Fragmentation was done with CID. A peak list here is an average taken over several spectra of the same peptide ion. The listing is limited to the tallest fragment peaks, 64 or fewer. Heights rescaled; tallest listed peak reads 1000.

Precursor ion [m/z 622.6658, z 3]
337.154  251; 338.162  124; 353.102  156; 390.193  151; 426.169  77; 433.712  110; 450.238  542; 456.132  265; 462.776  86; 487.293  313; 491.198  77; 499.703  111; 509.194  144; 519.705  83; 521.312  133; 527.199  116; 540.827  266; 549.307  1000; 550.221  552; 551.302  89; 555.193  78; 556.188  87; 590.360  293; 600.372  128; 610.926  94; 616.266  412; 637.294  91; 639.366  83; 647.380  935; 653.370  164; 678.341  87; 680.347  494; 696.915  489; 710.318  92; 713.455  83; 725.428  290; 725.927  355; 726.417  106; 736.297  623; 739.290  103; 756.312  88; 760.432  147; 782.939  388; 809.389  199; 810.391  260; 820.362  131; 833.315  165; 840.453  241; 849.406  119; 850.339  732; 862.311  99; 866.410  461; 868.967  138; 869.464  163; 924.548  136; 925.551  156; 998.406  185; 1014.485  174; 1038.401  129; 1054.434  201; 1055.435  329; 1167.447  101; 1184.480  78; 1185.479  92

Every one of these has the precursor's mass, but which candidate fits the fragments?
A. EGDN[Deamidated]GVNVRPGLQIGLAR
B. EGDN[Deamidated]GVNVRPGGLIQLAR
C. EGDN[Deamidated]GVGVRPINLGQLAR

Candidate B: EGDN[Deamidated]GVNVRPGGLIQLAR. The b and y ion matches total 10 for A, 13 for B and 7 for C.

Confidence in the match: 99%
Matched peaks: 456.132 b5-H2O+; 462.776 y9++; 487.293 y4+; 540.827 y10++; 555.193 b6-H2O+; 556.188 b6-NH3+; 590.360 y11++; 600.372 y5+; 647.380 y12++; 696.915 y13++; 713.455 y6+; 725.428 y14++; 725.927 y14++ isotope; 726.417 y14++ 2nd isotope; 782.939 y15++; 840.453 y16++; 868.967 y17++; 869.464 y17++ isotope; 924.548 y9+; 925.551 y9+ isotope